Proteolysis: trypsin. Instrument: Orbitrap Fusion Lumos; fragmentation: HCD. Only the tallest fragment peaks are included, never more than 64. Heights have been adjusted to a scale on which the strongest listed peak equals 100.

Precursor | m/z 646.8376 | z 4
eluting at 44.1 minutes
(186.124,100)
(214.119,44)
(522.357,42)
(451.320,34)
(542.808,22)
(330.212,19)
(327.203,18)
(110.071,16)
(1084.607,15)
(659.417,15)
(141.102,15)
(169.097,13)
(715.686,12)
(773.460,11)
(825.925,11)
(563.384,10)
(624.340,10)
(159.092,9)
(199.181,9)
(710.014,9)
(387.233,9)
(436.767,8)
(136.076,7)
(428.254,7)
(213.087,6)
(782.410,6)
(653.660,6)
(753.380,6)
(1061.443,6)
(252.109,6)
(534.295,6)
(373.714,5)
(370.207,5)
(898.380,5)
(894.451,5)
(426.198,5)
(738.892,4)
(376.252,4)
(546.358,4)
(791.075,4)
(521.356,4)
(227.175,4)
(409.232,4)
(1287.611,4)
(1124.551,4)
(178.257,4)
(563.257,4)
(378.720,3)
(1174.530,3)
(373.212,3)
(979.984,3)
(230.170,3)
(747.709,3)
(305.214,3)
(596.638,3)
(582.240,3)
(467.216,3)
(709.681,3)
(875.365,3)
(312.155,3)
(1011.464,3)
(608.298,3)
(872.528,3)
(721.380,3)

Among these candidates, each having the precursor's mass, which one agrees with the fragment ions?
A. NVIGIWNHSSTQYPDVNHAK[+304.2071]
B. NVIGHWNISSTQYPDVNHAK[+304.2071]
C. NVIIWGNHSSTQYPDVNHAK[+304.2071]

Option C.

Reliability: 99%
Identified fragments: 451.320: y1, 522.357: y2, 659.417: y3, 330.212: y3++, 773.460: y4, 387.233: y4++, 872.528: y5, 436.767: y5++, 1084.607: y7, 542.808: y7++, 624.340: y8++, 738.892: y10++, 782.410: y11++, 825.925: y12++, 894.451: y13++, 596.638: y13+++, 979.984: y15++, 653.660: y15+++, 715.686: y16+++, 753.380: y17+++, 791.075: y18+++, 214.119: b2, 327.203: b3, 378.720: y4-NH3++, 428.254: y5-NH3++, 534.295: y7-NH3++, 186.124: a2, 199.181: internal II-CO, 213.087: internal PD, 227.175: internal II, 252.109: internal NH, 312.155: internal PDV, 426.198: internal PDVN, 563.257: internal PDVNH, 110.071: Imm-H, 136.076: Imm-Y, 159.092: Imm-W, 305.214: tag ion